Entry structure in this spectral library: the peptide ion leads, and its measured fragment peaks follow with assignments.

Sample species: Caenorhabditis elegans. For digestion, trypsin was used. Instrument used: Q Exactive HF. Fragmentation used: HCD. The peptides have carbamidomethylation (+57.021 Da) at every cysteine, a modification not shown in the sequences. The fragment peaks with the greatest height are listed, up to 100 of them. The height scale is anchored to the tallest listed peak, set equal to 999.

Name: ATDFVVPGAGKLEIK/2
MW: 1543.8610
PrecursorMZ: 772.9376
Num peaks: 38
110.072 77
120.081 128 F immonium
129.102 675 y1-H2O+
130.086 110 y1-NH3+
136.076 277
147.112 319 y1+
171.149 99
243.134 264
247.143 80
260.196 795 y2+
270.108 83 b3-H2O+
272.123 695
288.118 114 b3+
308.567 65
342.203 84
357.214 129
371.230 231 y3-H2O+
385.209 434
389.242 481 y3+
397.173 80
401.161 167
407.193 75 a4+
415.181 93
435.187 119 b4+
469.226 75
486.256 223
496.236 98
502.325 327 y4+
514.250 999
534.256 127 b5+
599.340 99
601.391 688
627.336 230
766.447 92
788.423 75
912.553 649 y9+
1011.620 83 y10+
1259.616 103
Probability correct: 99%

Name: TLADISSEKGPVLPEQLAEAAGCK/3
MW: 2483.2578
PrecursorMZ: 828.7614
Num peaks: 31
185.165 65
187.144 999 a2+
215.139 529 b2+
227.102 185 int(PE)
284.197 111
355.160 235 int(PEQ)
364.164 54 y3+
401.202 260 b4+
435.203 75 y4+
468.245 86 int(LPEQ)
495.331 74
506.240 187 y5+
514.287 75 b5+
587.279 320 y11++
635.284 87 y6+
706.317 277 y7+
711.407 64
798.435 99
819.399 213 y8+
947.453 180 y9+
985.993 80 y19++
1051.008 62
1076.494 89 y10+
1097.591 65
1135.571 198 y22++
1146.564 68
1173.559 766 y11+
1198.629 79 b12+
1311.715 212 b13+
1312.697 66
1539.787 78 y15+
Probability correct: 99%